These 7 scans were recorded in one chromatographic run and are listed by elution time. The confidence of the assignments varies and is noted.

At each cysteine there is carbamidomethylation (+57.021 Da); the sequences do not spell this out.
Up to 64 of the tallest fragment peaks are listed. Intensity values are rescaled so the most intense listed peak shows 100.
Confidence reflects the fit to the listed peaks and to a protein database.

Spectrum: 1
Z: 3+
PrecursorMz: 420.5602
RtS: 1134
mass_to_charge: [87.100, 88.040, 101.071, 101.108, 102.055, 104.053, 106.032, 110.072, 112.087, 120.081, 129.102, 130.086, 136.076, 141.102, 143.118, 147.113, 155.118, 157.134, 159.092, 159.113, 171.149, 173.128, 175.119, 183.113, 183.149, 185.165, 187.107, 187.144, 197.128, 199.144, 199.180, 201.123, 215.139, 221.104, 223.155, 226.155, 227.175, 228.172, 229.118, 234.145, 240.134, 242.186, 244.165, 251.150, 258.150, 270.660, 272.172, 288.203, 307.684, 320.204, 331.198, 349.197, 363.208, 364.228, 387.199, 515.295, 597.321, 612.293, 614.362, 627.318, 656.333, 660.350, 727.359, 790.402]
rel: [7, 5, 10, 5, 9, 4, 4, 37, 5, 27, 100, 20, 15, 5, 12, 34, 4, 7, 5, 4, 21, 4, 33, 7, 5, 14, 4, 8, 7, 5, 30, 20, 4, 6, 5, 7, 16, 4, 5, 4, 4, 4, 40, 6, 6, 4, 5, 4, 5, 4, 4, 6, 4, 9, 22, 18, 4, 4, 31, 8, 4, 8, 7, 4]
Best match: ERTKVEEVNR (confidence 0.35)
Annotation: y1 = 175.119; b3 = 387.199; b4 = 515.295; b4²⁺ = 258.150; b5 = 614.362; b5²⁺ = 307.684; a1 = 102.055; immonium K = 101.108; immonium R-NH3 = 112.087

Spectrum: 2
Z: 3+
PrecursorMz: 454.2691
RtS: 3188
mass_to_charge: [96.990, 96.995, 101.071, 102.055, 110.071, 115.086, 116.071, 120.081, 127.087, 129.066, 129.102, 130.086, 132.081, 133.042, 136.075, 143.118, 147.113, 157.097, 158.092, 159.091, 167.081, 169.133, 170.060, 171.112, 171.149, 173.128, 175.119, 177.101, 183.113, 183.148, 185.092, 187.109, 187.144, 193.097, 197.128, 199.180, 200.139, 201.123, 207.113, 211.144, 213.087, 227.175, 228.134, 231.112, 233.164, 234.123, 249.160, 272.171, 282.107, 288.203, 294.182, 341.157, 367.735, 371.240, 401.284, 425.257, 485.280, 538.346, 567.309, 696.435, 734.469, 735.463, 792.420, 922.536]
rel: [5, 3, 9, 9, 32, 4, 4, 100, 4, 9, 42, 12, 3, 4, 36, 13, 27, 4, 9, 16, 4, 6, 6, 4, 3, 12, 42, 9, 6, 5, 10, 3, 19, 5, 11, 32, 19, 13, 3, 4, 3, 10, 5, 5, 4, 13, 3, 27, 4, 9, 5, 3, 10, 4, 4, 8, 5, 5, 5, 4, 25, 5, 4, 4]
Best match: LLDPSTPVHILR (confidence 0.99)
Annotation: y1 = 175.119; y2 = 288.203; y3 = 401.284; y4 = 538.346; y6 = 734.469; y6²⁺ = 367.735; y8 = 922.536; b2 = 227.175; y1-NH3 = 158.092; a2 = 199.180; immonium H = 110.071

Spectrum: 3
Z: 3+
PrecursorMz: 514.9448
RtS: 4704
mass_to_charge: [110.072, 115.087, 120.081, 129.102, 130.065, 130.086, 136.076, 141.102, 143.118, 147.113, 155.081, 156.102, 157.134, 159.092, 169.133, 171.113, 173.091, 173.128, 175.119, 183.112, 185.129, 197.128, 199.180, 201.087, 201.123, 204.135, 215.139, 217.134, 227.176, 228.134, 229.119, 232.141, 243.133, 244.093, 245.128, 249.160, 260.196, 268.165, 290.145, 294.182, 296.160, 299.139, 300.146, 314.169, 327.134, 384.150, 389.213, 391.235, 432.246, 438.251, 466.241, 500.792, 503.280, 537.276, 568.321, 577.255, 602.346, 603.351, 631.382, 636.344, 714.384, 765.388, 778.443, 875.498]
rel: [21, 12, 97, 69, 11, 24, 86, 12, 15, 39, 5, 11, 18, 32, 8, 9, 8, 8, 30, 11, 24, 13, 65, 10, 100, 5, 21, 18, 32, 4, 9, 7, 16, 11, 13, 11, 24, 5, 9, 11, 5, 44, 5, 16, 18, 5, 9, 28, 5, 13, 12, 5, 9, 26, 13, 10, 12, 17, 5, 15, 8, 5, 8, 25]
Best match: DIYYLPFKDQLK (confidence 0.99)
Annotation: y1 = 147.113; y2 = 260.196; y4 = 503.280; y5 = 631.382; y6 = 778.443; y7 = 875.498; y7²⁺ = 438.251; b2 = 229.119; b6 = 765.388; y1-H2O = 129.102; y1-NH3 = 130.086; a2 = 201.123; immonium F = 120.081; immonium Y = 136.076

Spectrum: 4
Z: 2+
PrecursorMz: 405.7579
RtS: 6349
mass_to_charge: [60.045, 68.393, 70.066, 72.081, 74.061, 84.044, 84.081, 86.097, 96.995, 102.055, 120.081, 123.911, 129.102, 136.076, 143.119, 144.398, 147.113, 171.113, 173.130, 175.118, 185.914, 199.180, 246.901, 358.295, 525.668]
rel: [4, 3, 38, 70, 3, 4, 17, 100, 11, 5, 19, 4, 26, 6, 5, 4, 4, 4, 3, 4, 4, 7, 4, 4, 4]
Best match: KIPPDLK (confidence 0.60)
Annotation: y1 = 147.113; y1-H2O = 129.102; immonium P = 70.066; immonium K-NH3 = 84.081; immonium L/I = 86.097

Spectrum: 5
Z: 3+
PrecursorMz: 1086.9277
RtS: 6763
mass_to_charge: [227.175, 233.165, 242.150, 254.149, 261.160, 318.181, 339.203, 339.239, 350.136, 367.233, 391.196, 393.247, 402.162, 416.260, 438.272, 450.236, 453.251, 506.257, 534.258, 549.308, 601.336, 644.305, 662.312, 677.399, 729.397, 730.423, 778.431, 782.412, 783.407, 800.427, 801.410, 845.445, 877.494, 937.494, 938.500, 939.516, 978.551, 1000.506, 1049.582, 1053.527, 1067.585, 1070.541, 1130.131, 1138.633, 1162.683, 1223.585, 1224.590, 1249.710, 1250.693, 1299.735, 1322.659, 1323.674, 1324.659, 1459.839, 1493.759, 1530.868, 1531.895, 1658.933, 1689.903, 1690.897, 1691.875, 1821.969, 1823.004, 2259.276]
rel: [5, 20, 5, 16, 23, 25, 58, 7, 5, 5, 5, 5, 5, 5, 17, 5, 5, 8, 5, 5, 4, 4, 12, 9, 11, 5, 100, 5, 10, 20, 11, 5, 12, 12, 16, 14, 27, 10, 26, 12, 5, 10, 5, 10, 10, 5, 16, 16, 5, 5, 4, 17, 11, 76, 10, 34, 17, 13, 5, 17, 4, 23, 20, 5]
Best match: LFSDAQPLQPLQVYQAPLSLATVPHQALGR (confidence 0.99)
Annotation: y4 = 416.260; y7 = 778.431; y8 = 877.494; y9 = 978.551; y10 = 1049.582; y11 = 1162.683; y12 = 1249.710; y14 = 1459.839; y14²⁺ = 730.423; y15 = 1530.868; y16 = 1658.933; y17 = 1821.969; y21 = 2259.276; y21²⁺ = 1130.131; y23²⁺ = 1250.693; b2 = 261.160; b5 = 534.258; b6 = 662.312; b9 = 1000.506; b6-H2O = 644.305; a2 = 233.165; a5 = 506.257; int. LQ = 242.150; int. QPL = 339.203; int. FSD = 350.136; int. QVY = 391.196; int. SDAQ = 402.162; int. PLQV = 438.272; int. PLQVY = 601.336; int. PLQPLQ = 677.399; int. PLQVYQ = 729.397

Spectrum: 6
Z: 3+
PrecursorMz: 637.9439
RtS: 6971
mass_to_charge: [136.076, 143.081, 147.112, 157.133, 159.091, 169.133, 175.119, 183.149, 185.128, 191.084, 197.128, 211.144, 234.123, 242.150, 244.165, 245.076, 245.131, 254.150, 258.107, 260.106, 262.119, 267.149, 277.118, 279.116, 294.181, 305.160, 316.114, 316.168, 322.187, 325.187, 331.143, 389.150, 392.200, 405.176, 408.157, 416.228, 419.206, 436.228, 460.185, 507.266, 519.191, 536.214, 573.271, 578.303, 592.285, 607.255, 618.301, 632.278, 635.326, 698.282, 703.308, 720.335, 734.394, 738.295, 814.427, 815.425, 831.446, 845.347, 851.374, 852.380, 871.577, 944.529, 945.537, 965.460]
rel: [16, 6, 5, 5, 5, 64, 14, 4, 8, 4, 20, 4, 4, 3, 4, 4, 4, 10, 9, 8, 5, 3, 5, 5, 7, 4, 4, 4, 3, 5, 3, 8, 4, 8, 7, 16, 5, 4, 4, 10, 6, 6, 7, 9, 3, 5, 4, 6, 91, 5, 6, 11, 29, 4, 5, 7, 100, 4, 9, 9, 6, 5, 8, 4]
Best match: NFDEALVDYFCDEFK (confidence 0.90)
Annotation: y1 = 147.112; y2 = 294.181; y5 = 698.282; y6 = 845.347; b2 = 262.119; a2 = 234.123; immonium Y = 136.076

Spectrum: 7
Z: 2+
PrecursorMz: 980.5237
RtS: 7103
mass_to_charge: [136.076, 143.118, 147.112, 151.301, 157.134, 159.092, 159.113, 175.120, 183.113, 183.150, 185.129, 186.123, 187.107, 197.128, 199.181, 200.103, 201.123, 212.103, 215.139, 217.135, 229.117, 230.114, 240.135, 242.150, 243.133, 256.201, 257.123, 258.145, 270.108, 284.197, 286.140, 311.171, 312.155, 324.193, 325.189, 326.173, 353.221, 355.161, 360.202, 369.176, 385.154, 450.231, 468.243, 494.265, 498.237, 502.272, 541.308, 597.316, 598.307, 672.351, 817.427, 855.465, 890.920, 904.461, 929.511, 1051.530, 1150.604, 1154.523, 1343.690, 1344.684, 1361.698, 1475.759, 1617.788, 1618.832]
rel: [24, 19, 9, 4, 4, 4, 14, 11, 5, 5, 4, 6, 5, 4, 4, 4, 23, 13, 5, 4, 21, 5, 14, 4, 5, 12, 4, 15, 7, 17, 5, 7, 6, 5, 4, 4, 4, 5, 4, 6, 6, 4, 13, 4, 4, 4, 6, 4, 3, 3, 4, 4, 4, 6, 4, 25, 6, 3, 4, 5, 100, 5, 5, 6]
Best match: EVLGSLPNVFSALCLNAR (confidence 0.99)
Annotation: y1 = 175.120; y3 = 360.202; y7 = 817.427; y8 = 904.461; y9 = 1051.530; y10 = 1150.604; y12 = 1361.698; y15 = 1618.832; b2 = 229.117; y12-H2O = 1343.690; y12-NH3 = 1344.684; y12-H2O²⁺ = 672.351; b3-H2O = 324.193; b5-H2O = 468.243; a2 = 201.123; int. AL-CO = 157.134; int. AL = 185.129; int. PN = 212.103; int. LGS-H2O = 240.135; int. LGS = 258.145; int. PNV = 311.171; int. LPN = 325.189

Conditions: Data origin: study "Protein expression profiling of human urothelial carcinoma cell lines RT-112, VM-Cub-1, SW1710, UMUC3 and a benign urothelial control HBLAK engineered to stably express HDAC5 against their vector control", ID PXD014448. Taxonomy: Homo sapiens. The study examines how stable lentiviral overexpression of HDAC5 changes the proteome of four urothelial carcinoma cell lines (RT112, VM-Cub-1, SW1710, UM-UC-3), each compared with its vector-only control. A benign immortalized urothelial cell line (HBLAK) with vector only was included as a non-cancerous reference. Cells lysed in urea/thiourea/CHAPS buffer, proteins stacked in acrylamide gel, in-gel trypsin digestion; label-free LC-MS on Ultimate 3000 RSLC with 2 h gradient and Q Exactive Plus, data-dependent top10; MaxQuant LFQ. Experimental condition: strain: SW1710; material: cultured cells; genotype: HDAC5 overexpression (lentiviral); health: urothelial carcinoma; medium: DMEM GlutaMAX with 10% fetal calf serum. Digest: trypsin. Fragmented using HCD.